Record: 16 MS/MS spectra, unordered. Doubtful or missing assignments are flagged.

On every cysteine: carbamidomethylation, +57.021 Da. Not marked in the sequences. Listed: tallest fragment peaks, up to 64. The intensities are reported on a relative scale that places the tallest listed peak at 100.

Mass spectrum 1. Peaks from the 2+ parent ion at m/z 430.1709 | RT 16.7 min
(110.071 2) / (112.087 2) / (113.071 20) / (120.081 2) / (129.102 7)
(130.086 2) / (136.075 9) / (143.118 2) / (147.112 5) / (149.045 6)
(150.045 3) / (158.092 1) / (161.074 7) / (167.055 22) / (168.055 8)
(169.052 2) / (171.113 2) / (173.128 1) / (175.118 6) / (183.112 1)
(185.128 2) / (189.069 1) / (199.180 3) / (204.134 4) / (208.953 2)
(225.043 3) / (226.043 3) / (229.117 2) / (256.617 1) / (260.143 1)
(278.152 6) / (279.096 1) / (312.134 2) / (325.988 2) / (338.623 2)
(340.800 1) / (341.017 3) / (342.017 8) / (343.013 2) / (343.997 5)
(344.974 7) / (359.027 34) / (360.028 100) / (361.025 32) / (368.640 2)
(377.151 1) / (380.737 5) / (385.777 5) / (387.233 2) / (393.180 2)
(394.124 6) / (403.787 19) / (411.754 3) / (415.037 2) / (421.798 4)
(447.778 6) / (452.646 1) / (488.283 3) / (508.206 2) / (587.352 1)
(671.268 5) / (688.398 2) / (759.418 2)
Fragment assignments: 129.102 (y(1)-H2O+) | 130.086 (y(1)-NH3+) | 136.075 (immonium Y) | 147.112 (y(1)+) | 161.074 (a(2)+) | 189.069 (b(2)+) | 260.143 (y(2)-H2O+) | 278.152 (y(2)+) | 393.180 (y(3)+) | 508.206 (y(4)+) | 671.268 (y(5)+)
Sequence: GMYDDMK
ID confidence: fairly high, 85%
Mass error: +2.4 ppm; Observed mass: 858.327 Da; Order taken from the database: G1-M2

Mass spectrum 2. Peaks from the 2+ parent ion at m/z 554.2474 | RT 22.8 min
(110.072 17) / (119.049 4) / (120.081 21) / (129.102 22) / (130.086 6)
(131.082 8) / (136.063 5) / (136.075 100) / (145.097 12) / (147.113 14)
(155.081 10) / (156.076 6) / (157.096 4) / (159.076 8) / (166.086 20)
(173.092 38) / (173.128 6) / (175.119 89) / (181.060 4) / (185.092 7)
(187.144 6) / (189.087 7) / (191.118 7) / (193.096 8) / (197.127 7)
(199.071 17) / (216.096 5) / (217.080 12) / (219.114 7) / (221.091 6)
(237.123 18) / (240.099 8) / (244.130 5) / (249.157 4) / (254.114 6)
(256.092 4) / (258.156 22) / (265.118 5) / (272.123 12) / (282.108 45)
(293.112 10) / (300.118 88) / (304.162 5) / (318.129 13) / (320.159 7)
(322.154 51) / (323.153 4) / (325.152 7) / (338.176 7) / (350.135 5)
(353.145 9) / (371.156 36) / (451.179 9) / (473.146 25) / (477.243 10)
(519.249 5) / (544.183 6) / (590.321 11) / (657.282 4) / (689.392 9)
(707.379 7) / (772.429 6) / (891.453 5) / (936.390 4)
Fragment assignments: no assignments
Sequence: no peptide assigned
Observed mass: 1106.480 Da

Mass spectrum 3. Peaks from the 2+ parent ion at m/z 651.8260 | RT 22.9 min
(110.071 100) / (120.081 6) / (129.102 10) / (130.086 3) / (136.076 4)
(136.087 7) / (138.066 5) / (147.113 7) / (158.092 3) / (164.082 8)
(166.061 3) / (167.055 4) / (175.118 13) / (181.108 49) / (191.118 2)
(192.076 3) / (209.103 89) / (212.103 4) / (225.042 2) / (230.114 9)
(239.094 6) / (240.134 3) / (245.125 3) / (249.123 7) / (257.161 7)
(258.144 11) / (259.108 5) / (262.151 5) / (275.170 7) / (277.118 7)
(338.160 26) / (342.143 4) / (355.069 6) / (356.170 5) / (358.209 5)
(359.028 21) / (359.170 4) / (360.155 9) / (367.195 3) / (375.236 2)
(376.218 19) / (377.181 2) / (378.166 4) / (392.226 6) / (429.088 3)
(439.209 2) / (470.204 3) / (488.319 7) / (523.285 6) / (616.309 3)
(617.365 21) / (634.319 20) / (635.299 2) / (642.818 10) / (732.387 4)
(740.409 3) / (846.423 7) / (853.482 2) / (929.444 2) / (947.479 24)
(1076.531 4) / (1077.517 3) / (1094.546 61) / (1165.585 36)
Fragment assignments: no assignments
Sequence: not identified
Observed mass: 1301.637 Da

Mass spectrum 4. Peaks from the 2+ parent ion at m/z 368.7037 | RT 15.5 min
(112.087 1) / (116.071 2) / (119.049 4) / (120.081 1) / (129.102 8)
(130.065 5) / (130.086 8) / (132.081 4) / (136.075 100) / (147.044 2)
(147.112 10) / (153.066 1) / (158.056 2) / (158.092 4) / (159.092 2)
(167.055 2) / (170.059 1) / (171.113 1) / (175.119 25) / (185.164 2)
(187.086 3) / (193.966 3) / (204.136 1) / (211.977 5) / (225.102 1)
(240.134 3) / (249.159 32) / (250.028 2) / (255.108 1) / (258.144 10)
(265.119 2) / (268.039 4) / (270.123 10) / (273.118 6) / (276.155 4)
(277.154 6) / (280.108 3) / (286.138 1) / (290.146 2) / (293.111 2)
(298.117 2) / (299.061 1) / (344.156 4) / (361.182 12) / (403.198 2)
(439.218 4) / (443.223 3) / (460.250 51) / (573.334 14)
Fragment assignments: no assignments
Sequence: no confident match
Observed mass: 735.393 Da

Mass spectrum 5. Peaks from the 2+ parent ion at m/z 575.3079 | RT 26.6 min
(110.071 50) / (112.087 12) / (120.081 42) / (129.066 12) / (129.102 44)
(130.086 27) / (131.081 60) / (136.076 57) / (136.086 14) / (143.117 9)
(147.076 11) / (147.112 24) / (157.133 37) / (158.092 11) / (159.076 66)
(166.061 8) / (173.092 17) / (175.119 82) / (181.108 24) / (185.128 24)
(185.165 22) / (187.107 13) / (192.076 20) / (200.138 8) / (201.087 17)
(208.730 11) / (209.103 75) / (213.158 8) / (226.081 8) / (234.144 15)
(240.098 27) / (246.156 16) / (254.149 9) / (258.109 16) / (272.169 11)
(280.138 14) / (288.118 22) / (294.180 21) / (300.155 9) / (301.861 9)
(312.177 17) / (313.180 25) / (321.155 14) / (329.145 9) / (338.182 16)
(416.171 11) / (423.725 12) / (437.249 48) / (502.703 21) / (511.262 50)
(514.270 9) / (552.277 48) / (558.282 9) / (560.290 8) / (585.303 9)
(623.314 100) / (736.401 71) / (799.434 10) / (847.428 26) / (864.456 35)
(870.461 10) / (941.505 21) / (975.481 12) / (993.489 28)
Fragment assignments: 110.071 (immonium H) | 120.081 (immonium F) | 129.102 (y(1)-H2O+) | 130.086 (y(1)-NH3+) | 136.076 (immonium Y) | 147.112 (y(1)+) | 181.108 (a(2)+) | 209.103 (b(2)+) | 280.138 (b(3)+) | 294.180 (y(2)+) | 338.182 (b(8)-H2O++) | 514.270 (y(4)+) | 585.303 (y(5)+) | 799.434 (y(7)+) | 870.461 (y(8)+) | 941.505 (y(9)+)
Sequence: AHAATLAGYFK
ID confidence: fairly high, 95%
Mass error: +3.0 ppm; Observed mass: 1148.601 Da; Order taken from the database: A1-H2, T5-L6, G8-Y9

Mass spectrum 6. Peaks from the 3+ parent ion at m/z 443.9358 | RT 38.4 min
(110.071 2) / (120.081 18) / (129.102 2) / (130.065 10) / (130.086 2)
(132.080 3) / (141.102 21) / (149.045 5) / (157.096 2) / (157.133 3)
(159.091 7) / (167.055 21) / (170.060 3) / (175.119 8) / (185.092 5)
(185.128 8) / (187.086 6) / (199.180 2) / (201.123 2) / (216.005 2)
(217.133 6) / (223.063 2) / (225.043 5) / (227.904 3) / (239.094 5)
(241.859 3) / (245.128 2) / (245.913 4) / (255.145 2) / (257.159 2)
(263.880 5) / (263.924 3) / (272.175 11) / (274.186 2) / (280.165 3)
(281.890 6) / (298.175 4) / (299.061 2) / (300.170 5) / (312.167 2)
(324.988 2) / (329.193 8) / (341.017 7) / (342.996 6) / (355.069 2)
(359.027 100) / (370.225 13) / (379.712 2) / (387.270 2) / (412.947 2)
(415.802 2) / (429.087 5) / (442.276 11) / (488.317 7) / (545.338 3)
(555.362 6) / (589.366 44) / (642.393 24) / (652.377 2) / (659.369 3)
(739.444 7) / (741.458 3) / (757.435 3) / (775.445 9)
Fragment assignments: no assignments
Sequence: unknown
Observed mass: 1328.786 Da

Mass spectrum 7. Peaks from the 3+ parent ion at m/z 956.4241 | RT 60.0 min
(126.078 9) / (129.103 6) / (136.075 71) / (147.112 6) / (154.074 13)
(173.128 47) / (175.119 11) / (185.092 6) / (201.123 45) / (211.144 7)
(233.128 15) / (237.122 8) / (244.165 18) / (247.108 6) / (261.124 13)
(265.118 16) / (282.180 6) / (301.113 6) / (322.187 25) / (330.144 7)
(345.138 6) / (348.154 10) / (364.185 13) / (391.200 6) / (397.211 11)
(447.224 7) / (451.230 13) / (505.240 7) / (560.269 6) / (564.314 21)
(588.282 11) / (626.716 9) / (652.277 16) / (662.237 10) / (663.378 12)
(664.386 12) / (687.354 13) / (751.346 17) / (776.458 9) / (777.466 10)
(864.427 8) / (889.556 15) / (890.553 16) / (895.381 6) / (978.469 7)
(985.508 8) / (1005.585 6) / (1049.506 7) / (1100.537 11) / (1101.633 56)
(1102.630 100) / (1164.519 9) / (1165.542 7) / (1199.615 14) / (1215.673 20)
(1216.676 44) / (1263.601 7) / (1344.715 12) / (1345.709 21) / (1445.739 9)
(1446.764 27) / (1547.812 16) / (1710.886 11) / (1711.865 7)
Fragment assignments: no assignments
Sequence: no confident match
Observed mass: 2866.250 Da

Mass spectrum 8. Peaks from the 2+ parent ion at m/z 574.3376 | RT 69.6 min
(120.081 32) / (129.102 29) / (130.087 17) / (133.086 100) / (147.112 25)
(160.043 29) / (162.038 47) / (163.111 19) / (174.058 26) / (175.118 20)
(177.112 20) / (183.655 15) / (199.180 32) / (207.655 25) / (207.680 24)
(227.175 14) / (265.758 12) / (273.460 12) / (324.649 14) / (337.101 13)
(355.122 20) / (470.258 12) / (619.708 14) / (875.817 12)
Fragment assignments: no assignments
Sequence: no reliable match
Observed mass: 1146.661 Da

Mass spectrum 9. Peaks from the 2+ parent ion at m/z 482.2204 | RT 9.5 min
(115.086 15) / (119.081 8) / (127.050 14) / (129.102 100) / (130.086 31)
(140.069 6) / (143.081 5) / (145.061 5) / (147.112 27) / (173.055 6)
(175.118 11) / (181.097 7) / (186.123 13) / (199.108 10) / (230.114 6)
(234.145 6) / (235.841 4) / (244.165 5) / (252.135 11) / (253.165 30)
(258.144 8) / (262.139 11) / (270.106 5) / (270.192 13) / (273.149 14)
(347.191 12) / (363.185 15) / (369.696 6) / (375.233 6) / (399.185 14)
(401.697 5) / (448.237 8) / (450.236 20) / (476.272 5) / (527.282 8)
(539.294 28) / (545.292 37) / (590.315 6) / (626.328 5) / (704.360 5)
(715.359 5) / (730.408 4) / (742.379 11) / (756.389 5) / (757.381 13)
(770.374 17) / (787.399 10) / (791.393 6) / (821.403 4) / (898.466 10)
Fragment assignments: 129.102 (y(1)-H2O+) | 130.086 (y(1)-NH3+) | 145.061 (a(2)+) | 147.112 (y(1)+) | 173.055 (b(2)+) | 262.139 (y(2)+) | 363.185 (y(3)+) | 476.272 (y(4)+) | 590.315 (y(5)+) | 704.360 (y(6)+) | 791.393 (y(7)+)
Sequence: GDSNNLTDK
ID confidence: fairly high, 90%
Mass error: -4.4 ppm; Observed mass: 962.426 Da; Order taken from the database: G1-D2

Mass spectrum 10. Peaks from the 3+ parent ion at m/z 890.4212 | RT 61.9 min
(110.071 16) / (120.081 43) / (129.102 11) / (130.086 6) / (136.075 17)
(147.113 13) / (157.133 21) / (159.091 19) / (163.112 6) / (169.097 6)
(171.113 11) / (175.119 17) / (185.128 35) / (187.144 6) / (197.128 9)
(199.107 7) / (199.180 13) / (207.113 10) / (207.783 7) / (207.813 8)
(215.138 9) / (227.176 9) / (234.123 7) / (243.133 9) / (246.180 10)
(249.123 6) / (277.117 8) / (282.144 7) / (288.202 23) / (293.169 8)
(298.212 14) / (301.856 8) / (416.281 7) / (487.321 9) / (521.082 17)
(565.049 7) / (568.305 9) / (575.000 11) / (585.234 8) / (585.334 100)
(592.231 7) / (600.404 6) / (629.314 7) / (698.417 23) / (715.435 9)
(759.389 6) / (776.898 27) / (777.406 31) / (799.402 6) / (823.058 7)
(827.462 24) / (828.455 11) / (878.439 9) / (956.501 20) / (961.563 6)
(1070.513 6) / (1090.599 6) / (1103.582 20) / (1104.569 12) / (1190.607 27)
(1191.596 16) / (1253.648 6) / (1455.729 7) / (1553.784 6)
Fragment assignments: 120.081 (immonium F) | 157.133 (a(2)+) | 159.091 (immonium W) | 169.097 (internal-PA) | 175.119 (y(1)+) | 185.128 (b(2)+) | 199.180 (internal-IL-CO) | 215.138 (internal-EI-CO) | 227.176 (internal-IL) | 243.133 (internal-EI) | 249.123 (internal-FE-CO) | 277.117 (internal-FE) | 288.202 (y(2)+) | 293.169 (y(5)++) | 298.212 (b(3)+) | 568.305 (y(5)-NH3+) | 585.334 (y(5)+) | 698.417 (y(6)+) | 799.402 (b(7)+) | 827.462 (y(7)+) | 956.501 (y(8)+) | 1190.607 (y(10)+)
Sequence: AILWDEASQGM[Oxidation]NFSFEEIPAELR
ID confidence: high, 99%
Mass error: -2.3 ppm; Observed mass: 2668.242 Da; Order taken from the database: A1-I2, W4-A7, S8-F13, S14-F15, P19-E21

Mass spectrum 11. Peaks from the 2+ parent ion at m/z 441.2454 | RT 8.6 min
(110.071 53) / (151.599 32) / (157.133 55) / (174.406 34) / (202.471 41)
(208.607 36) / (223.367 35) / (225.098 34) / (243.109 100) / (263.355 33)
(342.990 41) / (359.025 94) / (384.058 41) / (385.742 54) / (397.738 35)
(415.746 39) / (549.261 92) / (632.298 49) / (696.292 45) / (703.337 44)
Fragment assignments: no assignments
Sequence: no peptide assigned
Observed mass: 880.476 Da

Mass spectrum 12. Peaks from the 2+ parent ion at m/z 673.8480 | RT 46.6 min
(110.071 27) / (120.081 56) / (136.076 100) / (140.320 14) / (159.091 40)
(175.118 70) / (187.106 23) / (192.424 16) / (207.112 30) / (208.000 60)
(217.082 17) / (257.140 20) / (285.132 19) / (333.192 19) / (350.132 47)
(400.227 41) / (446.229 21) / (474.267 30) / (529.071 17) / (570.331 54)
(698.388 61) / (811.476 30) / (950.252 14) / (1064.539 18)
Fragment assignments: 136.076 (immonium Y) | 159.091 (immonium W) | 175.118 (y(1)+) | 207.112 (a(2)+) | 350.132 (b(3)+) | 400.227 (y(3)+) | 570.331 (y(5)+) | 698.388 (y(6)+) | 811.476 (y(7)+)
Sequence: YADWLQGLPQR
ID confidence: fairly high, 95%
Mass error: +2.6 ppm; Observed mass: 1345.681 Da; Order taken from the database: Y1-D3, G7-L8, P9-Q10

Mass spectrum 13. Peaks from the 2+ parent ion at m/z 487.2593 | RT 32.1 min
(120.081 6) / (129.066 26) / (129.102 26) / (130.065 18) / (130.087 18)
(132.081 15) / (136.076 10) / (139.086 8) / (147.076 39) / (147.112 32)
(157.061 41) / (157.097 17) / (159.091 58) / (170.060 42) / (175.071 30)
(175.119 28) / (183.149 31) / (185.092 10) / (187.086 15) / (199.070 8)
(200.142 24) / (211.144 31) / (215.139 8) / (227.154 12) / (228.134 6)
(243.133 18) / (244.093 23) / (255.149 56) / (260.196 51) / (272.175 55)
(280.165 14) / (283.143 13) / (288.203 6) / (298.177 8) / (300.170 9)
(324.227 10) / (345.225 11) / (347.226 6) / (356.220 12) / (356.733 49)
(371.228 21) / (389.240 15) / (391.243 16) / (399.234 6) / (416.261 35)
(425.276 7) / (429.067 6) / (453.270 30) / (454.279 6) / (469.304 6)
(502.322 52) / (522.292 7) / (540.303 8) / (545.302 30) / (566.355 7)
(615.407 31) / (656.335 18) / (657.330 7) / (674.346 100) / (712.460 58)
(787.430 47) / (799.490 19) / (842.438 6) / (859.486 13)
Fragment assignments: 159.091 (immonium W) | 175.119 (y(1)+) | 272.175 (a(2)+) | 288.203 (y(2)+) | 300.170 (b(2)+) | 345.225 (y(3)+) | 399.234 (y(4)-NH3+) | 416.261 (y(4)+) | 545.302 (y(5)+) | 656.335 (y(6)-H2O+) | 674.346 (y(6)+) | 787.430 (y(7)+)
Sequence: WLEEAGIR
ID confidence: high, 99%
Mass error: +1.2 ppm; Observed mass: 972.504 Da; Order taken from the database: none

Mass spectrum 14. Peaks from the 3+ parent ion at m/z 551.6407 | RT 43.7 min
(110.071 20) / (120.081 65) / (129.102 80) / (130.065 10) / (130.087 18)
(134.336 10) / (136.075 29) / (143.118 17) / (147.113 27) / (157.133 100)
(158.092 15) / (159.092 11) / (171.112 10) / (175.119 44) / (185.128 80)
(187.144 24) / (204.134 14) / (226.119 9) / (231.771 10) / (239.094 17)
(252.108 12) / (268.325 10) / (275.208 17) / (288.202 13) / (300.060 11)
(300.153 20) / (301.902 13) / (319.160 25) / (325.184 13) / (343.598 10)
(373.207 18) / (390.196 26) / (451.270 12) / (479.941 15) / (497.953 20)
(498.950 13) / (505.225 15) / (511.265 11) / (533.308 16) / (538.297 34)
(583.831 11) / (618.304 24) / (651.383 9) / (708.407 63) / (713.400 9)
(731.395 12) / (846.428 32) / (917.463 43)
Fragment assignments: 136.075 (immonium Y) | 158.092 (y(1)-NH3+) | 175.119 (y(1)+) | 288.202 (y(2)+) | 451.270 (y(3)+) | 538.297 (y(4)+) | 651.383 (y(5)+) | 708.407 (y(6)+) | 713.400 (b(6)-H2O+) | 731.395 (b(13)-NH3++) | 846.428 (b(7)+)
Sequence: KLQTLM[Oxidation]DVGLSYIR
ID confidence: high, 98%
Mass error: +2.1 ppm; Observed mass: 1651.900 Da; Order taken from the database: K1-D7

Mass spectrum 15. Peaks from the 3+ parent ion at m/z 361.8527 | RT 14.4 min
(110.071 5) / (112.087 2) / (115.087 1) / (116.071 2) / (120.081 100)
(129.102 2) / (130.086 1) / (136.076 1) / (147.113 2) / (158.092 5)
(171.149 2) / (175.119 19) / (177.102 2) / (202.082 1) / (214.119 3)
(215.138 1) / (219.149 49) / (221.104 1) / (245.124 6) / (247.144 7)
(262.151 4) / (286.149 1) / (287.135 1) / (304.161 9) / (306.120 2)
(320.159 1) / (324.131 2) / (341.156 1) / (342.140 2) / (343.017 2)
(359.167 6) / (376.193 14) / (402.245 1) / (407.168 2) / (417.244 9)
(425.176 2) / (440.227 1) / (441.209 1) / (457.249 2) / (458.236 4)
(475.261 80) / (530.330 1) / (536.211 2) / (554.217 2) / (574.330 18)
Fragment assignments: 110.071 (immonium H) | 112.087 (immonium R-NH3) | 158.092 (y(1)-NH3+) | 175.119 (y(1)+) | 286.149 (y(2)-H2O+) | 287.135 (y(2)-NH3+) | 304.161 (y(2)+) | 306.120 (b(3)-H2O+) | 324.131 (b(3)+) | 407.168 (b(4)-H2O+) | 417.244 (y(3)+) | 425.176 (b(4)+) | 530.330 (y(4)+) | 536.211 (b(5)-H2O+) | 554.217 (b(5)+)
Sequence: GEHTELLER
ID confidence: high, 98%
Mass error: +0.6 ppm; Observed mass: 1082.536 Da; Order taken from the database: G1-H3

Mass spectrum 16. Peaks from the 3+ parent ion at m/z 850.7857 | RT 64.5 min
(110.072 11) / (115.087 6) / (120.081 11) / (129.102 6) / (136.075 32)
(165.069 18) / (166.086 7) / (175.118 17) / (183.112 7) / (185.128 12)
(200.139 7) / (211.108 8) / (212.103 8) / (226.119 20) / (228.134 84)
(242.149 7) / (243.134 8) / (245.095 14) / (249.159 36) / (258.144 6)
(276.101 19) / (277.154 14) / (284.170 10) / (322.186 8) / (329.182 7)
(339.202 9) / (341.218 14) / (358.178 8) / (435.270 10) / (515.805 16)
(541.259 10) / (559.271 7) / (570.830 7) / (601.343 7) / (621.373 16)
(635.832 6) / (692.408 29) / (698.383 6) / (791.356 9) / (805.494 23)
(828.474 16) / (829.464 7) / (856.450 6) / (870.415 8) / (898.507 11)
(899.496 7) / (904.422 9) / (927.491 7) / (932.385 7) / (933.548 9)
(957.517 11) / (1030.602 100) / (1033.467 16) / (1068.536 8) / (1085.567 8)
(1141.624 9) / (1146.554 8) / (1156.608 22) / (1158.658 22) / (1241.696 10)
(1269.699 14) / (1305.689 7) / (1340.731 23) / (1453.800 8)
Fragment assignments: 120.081 (immonium F) | 136.075 (immonium Y) | 175.118 (y(1)+) | 185.128 (internal-IA) | 226.119 (internal-QP) | 242.149 (internal-QL) | 243.134 (internal-LE) | 249.159 (a(2)+) | 258.144 (internal-ASV) | 276.101 (internal-M[Oxidation]Q) | 277.154 (b(2)+) | 322.186 (y(2)+) | 339.202 (internal-PQL) | 435.270 (y(3)+) | 515.805 (y(9)++) | 570.830 (y(10)-H2O++) | 621.373 (y(5)+) | 692.408 (y(6)+) | 791.356 (b(7)+) | 805.494 (y(7)+) | 933.548 (y(8)+) | 1030.602 (y(9)+) | 1141.624 (y(10)-NH3+) | 1146.554 (b(10)+) | 1158.658 (y(10)+) | 1241.696 (y(11)-CH4SO+) | 1305.689 (y(11)+)
Sequence: YIADQEALELVM[Oxidation]QPQLASVLFR
ID confidence: high, 99%
Mass error: +6.0 ppm; Observed mass: 2549.335 Da; Order taken from the database: Y1-I2, A3-A7, L8-L10, S18-V19

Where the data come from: Proteins were digested with trypsin. Recorded with HCD fragmentation (instrument: Q Exactive).